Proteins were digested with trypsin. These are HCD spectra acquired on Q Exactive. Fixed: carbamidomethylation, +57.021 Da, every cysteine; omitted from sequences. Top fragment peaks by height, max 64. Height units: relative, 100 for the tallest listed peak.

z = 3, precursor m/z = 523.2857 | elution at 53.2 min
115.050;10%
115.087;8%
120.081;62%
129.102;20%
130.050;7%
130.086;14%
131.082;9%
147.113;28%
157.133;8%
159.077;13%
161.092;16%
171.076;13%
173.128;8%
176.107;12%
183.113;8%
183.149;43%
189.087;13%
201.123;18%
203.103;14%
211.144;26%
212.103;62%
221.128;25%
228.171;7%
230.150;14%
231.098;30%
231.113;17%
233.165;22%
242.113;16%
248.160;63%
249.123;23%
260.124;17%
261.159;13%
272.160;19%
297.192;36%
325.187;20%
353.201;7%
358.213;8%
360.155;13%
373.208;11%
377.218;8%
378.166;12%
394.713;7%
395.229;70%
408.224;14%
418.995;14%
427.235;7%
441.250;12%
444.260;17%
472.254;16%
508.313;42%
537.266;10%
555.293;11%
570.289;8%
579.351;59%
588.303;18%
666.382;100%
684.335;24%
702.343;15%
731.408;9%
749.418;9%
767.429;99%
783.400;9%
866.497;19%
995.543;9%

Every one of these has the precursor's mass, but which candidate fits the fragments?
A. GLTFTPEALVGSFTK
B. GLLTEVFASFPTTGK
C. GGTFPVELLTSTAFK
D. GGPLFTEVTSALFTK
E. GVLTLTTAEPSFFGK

GGPLFTEVTSALFTK, choice D. The counts of b and y ions that match are 4 for A, 1 for B, 4 for C, 14 for D and 2 for E.

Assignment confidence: very high, 99%
Identified fragments: y1 at 147.113, y2 at 248.160, y3 at 395.229, y4 at 508.313, y5 at 579.351, y6 at 666.382, y7 at 767.429, y8 at 866.497, y9 at 995.543, b2 at 115.050, b3 at 212.103, b4 at 325.187, b5 at 472.254, b7 at 702.343, y1-H2O at 129.102, y1-NH3 at 130.086, y2-H2O at 230.150, y3-H2O at 377.218, y7-H2O at 749.418, b6-H2O at 555.293, b7-H2O at 684.335, b8-H2O at 783.400, a4 at 297.192, a5 at 444.260, internal-SA-CO at 131.082, internal-SA at 159.077, internal-TS-CO at 161.092, internal-TS-H2O at 171.076, internal-VT-CO at 173.128, internal-VT-H2O at 183.113, internal-PL-CO at 183.149, internal-TS at 189.087, internal-VT at 201.123, internal-TE-CO at 203.103, internal-PL at 211.144, internal-FT-CO at 221.128, internal-TE at 231.098, internal-FT-H2O at 231.113, internal-LF-CO at 233.165, internal-TSA-H2O at 242.113, internal-FT at 249.123, internal-TSA at 260.124, internal-LF at 261.159, internal-SAL at 272.160, internal-PLF at 358.213, internal-FTE-H2O at 360.155, internal-TSAL at 373.208, internal-FTE at 378.166, internal-PLFTE at 588.303, immonium F at 120.081